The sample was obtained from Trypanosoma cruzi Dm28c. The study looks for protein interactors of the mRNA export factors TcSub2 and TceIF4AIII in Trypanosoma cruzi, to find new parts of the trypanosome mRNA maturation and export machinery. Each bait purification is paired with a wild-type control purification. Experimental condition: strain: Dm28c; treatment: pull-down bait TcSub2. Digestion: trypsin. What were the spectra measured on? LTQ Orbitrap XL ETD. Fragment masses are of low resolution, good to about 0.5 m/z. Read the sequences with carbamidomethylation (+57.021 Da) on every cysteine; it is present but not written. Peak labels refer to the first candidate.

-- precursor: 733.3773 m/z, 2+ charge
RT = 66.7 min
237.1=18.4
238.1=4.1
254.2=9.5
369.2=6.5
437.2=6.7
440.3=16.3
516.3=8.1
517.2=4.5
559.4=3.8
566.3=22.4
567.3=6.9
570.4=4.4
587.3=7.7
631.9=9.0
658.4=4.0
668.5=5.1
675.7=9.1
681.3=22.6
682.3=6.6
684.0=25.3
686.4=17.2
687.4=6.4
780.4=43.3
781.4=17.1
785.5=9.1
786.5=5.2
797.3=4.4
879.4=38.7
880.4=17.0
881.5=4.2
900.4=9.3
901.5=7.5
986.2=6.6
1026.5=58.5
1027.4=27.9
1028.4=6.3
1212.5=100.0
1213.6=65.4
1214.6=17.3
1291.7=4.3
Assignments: none made
Rank 1: no peptide assigned